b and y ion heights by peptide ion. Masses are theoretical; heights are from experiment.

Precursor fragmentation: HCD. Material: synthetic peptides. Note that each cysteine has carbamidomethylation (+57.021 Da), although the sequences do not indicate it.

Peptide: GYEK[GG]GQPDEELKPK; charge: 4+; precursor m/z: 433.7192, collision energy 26
147.113 (1)[y1] 221.092 (12)[b2]
243.176 (2)[y4^2+] 244.166 (11)[y2]
296.640 (2)[b4^2+] 319.175 (12)[y8^3+]
325.151 (1)[b5^2+] 350.135 (3)[b3]
372.261 (3)[y3] 389.180 (2)[b6^2+]
429.732 (2)[y7^2+] 461.581 (3)[y11^3+]
478.258 (100)[y8^2+] 485.345 (6)[y4]
504.595 (5)[y12^3+] 570.798 (3)[y10^2+]
592.273 (3)[b4] 614.387 (5)[y5]
649.294 (2)[b5] 743.430 (8)[y6]
777.353 (2)[b6] 858.457 (8)[y7]
955.509 (4)[y8]

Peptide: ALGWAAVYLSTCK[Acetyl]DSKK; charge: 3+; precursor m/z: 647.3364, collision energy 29
147.113 (4)[y1] 185.128 (24)[b2]
242.150 (15)[b3] 362.240 (3)[y3]
428.229 (4)[b4] 477.267 (3)[y4]
498.245 (3)[y8^2+] 499.266 (2)[b5]
554.787 (4)[y9^2+] 636.319 (18)[y10^2+]
647.372 (22)[y5] 685.853 (14)[y11^2+]
721.371 (29)[y12^2+] 756.890 (56)[y13^2+]
807.403 (6)[y6] 849.930 (15)[y14^2+]
878.440 (100)[y15^2+] 908.451 (9)[y7]
934.982 (3)[y16^2+] 995.483 (33)[y8]
1108.567 (20)[y9] 1271.630 (28)[y10]
1370.698 (7)[y11] 1441.736 (3)[y12]

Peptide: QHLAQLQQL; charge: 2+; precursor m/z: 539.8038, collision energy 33
132.102 (19)[y1] 260.160 (30)[y2]
266.125 (27)[b2] 289.656 (18)[b5^2+]
346.198 (14)[b6^2+] 379.209 (34)[b3]
388.219 (4)[y3] 410.227 (9)[b7^2+]
450.246 (37)[b4] 474.257 (2)[b8^2+]
501.303 (1)[y4] 578.305 (100)[b5]
691.389 (69)[b6] 819.447 (29)[b7]
947.506 (4)[b8]

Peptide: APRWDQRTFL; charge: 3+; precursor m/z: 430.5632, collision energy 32
132.102 (33)[y1] 279.170 (5)[y2]
313.656 (2)[b5^2+] 325.198 (2)[b3]
455.736 (23)[b7^2+] 506.260 (22)[b8^2+]
561.296 (16)[y8^2+] 579.794 (10)[b9^2+]
609.823 (100)[y9^2+] 626.305 (27)[b5]
664.378 (26)[y5] 754.363 (2)[b6]
779.405 (4)[y6] 965.484 (6)[y7]

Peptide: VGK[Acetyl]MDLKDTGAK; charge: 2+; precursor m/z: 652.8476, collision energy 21
147.113 (17)[y1] 218.150 (4)[y2]
275.171 (5)[y3] 327.203 (59)[b3]
376.219 (100)[y4] 458.243 (9)[b4]
491.246 (11)[y5] 573.270 (13)[b5]
574.803 (53)[y10^2+] 579.795 (3)[b11^2+]
603.313 (79)[y11^2+] 619.341 (11)[y6]
686.354 (8)[b6] 732.425 (20)[y7]
814.449 (3)[b7] 847.452 (38)[y8]
929.476 (71)[b8] 978.492 (49)[y9]
1087.545 (4)[b10] 1158.582 (14)[b11]

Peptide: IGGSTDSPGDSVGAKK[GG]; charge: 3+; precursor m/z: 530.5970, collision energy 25
171.113 (8)[b2] 228.134 (2)[b3]
230.648 (1)[y3^2+] 259.158 (2)[y4^2+]
261.156 (5)[y1] 308.692 (5)[y5^2+]
315.166 (3)[b4] 352.208 (3)[y6^2+]
389.251 (5)[y2] 409.722 (2)[y7^2+]
416.214 (2)[b5] 460.288 (15)[y3]
486.759 (29)[y9^2+] 517.309 (100)[y4]
530.275 (42)[y10^2+] 531.241 (18)[b6]
587.789 (3)[y11^2+] 616.378 (15)[y5]
618.273 (11)[b7] 638.312 (5)[y12^2+]
665.318 (1)[b15^2+] 681.828 (11)[y13^2+]
703.410 (11)[y6] 710.339 (19)[y14^2+]
738.850 (45)[y15^2+] 772.347 (3)[b9]
818.437 (3)[y7] 875.458 (7)[y8]
887.374 (11)[b10] 972.511 (7)[y9]
974.406 (20)[b11] 1059.543 (2)[y10]

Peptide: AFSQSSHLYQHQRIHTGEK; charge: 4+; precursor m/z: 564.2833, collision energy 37
147.113 (100)[y1] 167.092 (11)[y3^2+]
219.113 (55)[b2] 276.155 (16)[y2]
333.177 (63)[y3] 369.200 (6)[y9^3+]
434.225 (85)[y4] 549.622 (8)[y13^3+]
553.297 (51)[y9^2+] 571.283 (38)[y5]
617.326 (26)[y10^2+] 679.340 (9)[y17^3+]
684.367 (20)[y6] 698.858 (36)[y11^2+]
755.400 (49)[y12^2+] 823.929 (31)[y13^2+]
840.469 (36)[y7] 867.445 (14)[y14^2+]
910.951 (34)[b15^2+] 968.527 (37)[y8]
1105.586 (61)[y9] 1233.645 (26)[y10]
1396.708 (44)[y11] 1509.792 (15)[y12]

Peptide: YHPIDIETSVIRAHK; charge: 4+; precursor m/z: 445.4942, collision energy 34
147.113 (36)[y1] 284.172 (5)[y2]
301.130 (100)[b2] 312.701 (2)[y5^2+]
313.650 (2)[b5^2+] 355.209 (2)[y3]
362.235 (6)[y6^2+] 370.192 (1)[b6^2+]
398.182 (5)[b3] 405.751 (20)[y7^2+]
456.275 (33)[y8^2+] 511.266 (6)[b4]
511.310 (5)[y4] 520.796 (12)[y9^2+]
577.338 (1)[y10^2+] 624.394 (23)[y5]
626.293 (46)[b5] 723.462 (12)[y6]
739.377 (17)[b6] 810.494 (18)[y7]
911.542 (5)[y8]